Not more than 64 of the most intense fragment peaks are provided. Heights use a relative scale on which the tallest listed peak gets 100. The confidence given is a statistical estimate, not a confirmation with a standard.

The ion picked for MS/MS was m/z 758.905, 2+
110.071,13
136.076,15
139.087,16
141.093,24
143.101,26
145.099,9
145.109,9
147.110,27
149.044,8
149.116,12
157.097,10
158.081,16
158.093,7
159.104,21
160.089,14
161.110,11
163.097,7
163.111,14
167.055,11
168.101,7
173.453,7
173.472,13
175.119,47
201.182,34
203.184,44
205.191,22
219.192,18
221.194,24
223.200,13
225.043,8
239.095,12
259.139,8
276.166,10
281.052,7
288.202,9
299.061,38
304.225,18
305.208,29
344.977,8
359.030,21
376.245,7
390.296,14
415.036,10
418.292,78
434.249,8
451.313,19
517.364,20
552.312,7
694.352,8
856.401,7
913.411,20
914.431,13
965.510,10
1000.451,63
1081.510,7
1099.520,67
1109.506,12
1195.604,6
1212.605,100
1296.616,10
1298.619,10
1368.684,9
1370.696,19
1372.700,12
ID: (itraq8)-LVSGGSC(cam)YITR
How sure: very high
Mods: an iTRAQ 8-plex tag on the N-terminus and carbamidomethylation on C7
Chemical formula: C58[13C]7H109N18[15N]O20S
Calculated mass: 1515.8022 Da
Intensity explained: 32%
Backbone bonds with an ion: 7 of 10
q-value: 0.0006
Termini: one end was not made by the enzyme
Residues the ladder does not order: G5-C7, Y8-I9
Explained peaks:
- b1, 418.292
- y10, 1099.520
- y9, 1000.451
- y1, 175.119
- y8, 913.411
- b2, 517.364
- Y immonium, 136.076
- a1, 390.296
- y2, 276.166
- b7, 965.510
- y2-NH3, 259.139
- y10-H2O, 1081.510
- y1-NH3, 158.093
- y4, 552.312
- y7, 856.401

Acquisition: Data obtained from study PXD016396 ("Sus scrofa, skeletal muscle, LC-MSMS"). The sample was sourced from Sus scrofa domesticus. Sample details: run type: fraction series; strain: Duroc x Landrace x Large White crossbred; material: longissimus dorsi skeletal muscle; multiplexed diets: control (1.31% lysine), lysine deficiency (0.83% lysine), lysine rescue, pooled reference; fraction: 8. Proteins were subjected to digestion with trypsin. Fragment spectra were generated by HCD and measured on Orbitrap Fusion.